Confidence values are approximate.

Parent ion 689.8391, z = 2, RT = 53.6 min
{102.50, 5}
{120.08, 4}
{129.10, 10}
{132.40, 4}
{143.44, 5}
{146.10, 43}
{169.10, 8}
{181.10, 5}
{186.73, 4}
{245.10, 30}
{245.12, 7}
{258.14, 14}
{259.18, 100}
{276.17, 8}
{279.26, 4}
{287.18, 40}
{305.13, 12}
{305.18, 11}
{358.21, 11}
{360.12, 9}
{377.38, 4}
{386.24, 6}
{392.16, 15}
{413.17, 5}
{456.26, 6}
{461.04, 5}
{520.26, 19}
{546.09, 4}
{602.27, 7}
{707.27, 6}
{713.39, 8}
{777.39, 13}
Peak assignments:
258.14	y3 +PAA
386.24	y4 +K
777.39	y7 +PM[Oxidation]F
287.18	b2 +[Delta:H(2)C(2)]-LF
358.21	b3 +A
602.27	b5 +ED
713.39	y7-64
259.18	a2
169.10	int PA
245.10	int PM[Oxidation]
276.17	int FK
360.12	int DPM[Oxidation]
392.16	int PM[Oxidation]F
413.17	int AEDP
520.26	int PM[Oxidation]FK
120.08	Imm-F
Interpretation: [Delta:H(2)C(2)]-LFAEDPM[Oxidation]FKPAA
Assignment confidence: about even
Lower-ranked matches: none in contention
Observed mass: 1377.664 Da

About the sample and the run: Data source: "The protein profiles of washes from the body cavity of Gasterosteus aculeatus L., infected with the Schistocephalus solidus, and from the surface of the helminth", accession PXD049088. Species in the dataset: Gasterosteus aculeatus and Schistocephalus solidus. Proteins were cut into peptides with trypsin. Spectra from Q Exactive HF-X.